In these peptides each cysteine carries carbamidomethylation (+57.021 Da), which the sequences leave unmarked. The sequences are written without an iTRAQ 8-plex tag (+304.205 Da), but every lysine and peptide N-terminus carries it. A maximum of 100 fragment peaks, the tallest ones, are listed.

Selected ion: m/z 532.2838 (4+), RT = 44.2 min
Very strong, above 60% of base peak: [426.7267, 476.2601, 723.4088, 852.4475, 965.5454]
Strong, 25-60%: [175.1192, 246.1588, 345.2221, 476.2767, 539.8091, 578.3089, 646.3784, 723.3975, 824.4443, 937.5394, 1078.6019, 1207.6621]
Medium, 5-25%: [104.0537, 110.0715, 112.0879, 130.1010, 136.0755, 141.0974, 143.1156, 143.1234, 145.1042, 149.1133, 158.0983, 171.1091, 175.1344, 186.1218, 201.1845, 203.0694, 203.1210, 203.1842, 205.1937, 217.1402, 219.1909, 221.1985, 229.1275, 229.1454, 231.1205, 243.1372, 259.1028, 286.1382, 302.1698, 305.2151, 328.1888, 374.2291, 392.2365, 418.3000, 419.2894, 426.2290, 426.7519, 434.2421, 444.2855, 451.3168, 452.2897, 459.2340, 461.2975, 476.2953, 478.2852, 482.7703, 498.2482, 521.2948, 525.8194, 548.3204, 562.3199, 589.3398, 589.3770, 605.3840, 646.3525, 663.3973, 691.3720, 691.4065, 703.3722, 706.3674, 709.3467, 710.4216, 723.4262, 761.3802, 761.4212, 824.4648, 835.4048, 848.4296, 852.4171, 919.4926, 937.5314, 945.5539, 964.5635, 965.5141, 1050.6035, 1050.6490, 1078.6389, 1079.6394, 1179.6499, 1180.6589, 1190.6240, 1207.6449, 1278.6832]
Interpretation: RFDEILEASDGIMVAR
Reliability: 99%
PTMs: only the fixed ones
Chemical formula: C85[13C]7H152N25[15N]O29S
Monoisotopic mass: 2125.1144 Da
Precursor error: -3.9 ppm
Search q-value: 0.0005
From protein: Pyruvate kinase PKM (PKM, P11979)
Species: Felis catus
Neutral mass: 2125.106 Da
Order not shown by the fragments: R1-D3, S9-D10
What each peak is: 104.0537 -> Imm-M | 112.0879 -> Imm-R-NH3 | 175.1192 -> y1 | 229.1275 -> y2-NH3 | 246.1588 -> y2 | 286.1382 -> internal DGI | 345.2221 -> y3 | 426.7267 -> b4²⁺ | 459.2340 -> y4-NH3 | 476.2601 -> y4 | 539.8091 -> b6²⁺ | 589.3398 -> y5 | 646.3784 -> y6 | 723.4088 -> b3 | 848.4296 -> y8 | 852.4475 -> b4 | 937.5394 -> a5 | 965.5454 -> b5 | 1078.6019 -> b6 | 1190.6240 -> b7-NH3 | 1207.6621 -> b7 | 1278.6832 -> b8

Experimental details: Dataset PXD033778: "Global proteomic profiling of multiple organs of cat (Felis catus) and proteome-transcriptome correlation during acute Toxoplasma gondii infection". Source species: Felis catus. Sample conditions: time: 7 days post-infection. The protein sample was treated with trypsin for digestion. The instrument used was TripleTOF 5600.